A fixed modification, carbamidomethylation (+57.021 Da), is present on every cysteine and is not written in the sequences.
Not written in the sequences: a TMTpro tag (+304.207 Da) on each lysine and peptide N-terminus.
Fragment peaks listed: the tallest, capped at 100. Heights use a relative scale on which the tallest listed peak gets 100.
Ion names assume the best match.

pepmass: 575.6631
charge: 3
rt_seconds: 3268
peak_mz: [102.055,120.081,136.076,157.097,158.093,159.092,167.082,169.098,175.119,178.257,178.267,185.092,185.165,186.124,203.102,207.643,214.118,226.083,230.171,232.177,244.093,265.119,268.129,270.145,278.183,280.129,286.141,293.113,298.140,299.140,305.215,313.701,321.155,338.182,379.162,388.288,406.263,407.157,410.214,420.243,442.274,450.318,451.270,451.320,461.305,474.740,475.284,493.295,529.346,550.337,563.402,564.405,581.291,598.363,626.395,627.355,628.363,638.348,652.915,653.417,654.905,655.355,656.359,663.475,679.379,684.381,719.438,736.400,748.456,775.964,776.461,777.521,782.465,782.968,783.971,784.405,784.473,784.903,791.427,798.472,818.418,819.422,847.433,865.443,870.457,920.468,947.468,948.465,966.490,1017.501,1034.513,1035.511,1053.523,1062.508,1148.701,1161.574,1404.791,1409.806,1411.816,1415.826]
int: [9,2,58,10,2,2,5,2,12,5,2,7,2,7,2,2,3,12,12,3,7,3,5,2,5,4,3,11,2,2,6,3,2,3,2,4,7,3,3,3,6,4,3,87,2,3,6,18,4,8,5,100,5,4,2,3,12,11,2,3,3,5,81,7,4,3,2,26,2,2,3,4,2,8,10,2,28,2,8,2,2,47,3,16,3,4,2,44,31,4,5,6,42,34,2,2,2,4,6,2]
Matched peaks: 451.320 = y(1), 564.405 = y(2), 663.475 = y(3), 777.521 = y(4), 406.263 = b(1), 493.295 = b(2), 656.359 = b(3), 819.422 = b(4), 948.465 = b(5), 1062.508 = b(6), 1161.574 = b(7), 475.284 = b(2)-H2O, 638.348 = b(3)-H2O, 628.363 = a(3), 791.427 = a(4), 920.468 = a(5), 1034.513 = a(6), 186.124 = int. NV-CO, 214.118 = int. NV, 226.083 = int. EN-H2O, 244.093 = int. EN, 265.119 = int. YE-CO, 293.113 = int. YE, 407.157 = int. YEN, 102.055 = imm E, 136.076 = imm Y, 305.215 = cleaved tag, 1035.511 = a(6) iso1
Match: TSYYENVIK
Probability correct: 0.99
Modified residues: only the fixed ones | Elemental formula: C67[13C]14H127N13[15N]4O23 | Error: +1.9 ppm | Intensity explained: 61% | Cleavages seen: 8 of 8 | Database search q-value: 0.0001 | Protein match: Tyrosine--tRNA ligase, cytoplasmic (Yars1, Q91WQ3) | Protein positions: 94-102 | Measured neutral mass: 1723.967 Da

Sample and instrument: Sample: Mus musculus. Recorded for this sample: material: heart. The proteins had been digested by trypsin. For these measurements the instrument was Orbitrap Fusion Lumos and fragmentation was done by HCD.